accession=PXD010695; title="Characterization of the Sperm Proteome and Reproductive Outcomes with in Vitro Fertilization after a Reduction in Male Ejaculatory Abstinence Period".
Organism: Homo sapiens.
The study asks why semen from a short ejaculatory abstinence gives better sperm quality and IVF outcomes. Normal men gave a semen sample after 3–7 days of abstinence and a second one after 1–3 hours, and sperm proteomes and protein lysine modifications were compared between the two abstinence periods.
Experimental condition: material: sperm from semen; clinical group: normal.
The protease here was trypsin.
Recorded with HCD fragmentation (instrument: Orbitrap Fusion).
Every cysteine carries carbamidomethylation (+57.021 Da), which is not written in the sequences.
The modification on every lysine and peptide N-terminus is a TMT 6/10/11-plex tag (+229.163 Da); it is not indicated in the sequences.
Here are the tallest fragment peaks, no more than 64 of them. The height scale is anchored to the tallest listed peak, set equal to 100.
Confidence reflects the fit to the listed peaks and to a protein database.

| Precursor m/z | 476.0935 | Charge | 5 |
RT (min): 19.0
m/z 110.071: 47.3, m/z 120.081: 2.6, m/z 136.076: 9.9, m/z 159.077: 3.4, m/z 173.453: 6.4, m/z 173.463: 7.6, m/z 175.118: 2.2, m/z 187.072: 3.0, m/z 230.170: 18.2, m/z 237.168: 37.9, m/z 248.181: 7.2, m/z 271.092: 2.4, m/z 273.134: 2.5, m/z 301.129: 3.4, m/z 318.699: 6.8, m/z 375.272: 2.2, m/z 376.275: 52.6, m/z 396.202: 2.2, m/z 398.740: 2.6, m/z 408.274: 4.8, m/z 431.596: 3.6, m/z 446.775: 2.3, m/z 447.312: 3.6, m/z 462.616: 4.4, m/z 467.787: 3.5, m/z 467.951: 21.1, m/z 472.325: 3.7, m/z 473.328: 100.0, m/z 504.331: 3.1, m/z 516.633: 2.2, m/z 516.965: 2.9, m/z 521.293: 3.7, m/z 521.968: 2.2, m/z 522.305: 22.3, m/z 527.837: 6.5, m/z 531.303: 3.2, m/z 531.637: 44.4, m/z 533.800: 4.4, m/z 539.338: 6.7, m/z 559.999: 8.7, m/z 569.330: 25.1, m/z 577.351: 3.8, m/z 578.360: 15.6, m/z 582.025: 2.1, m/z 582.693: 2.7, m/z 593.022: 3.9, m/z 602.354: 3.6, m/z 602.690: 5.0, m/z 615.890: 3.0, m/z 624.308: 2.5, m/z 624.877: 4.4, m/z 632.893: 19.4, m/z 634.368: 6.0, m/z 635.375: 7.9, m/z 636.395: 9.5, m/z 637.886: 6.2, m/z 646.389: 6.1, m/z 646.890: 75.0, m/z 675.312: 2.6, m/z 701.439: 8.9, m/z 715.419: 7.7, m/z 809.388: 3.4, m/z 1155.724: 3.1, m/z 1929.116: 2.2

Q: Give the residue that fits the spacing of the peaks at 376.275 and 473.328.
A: Measured gap 97.053 versus residue mass 97.053: a match to proline (P).

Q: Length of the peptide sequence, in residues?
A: 15 residues long.

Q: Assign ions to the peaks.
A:
| m/z | ion |
|---|---|
| 110.07 | H immonium |
| 136.08 | Y immonium |
| 230.17 | tag ion |
| 237.17 | y2++ |
| 273.13 | internal-HY-CO |
| 301.13 | internal-HY |
| 376.28 | y1 |
| 408.27 | b3++ |
| 431.60 | b8+++ |
| 473.33 | y2 |
| 527.84 | b6++ |
| 531.64 | b10+++ |
| 569.33 | b11+++ |
| 578.36 | b7++ |
| 602.35 | b12+++ |
| 602.69 | b12+++ iso1 |
| 635.38 | b13+++ |
| 637.89 | b8-H2O++ |
| 646.89 | b8++ |
| 715.42 | b9++ |
| 1155.72 | b7 |

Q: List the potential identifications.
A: DIKPAATHHYLVVPK
Posterior probability: 0.99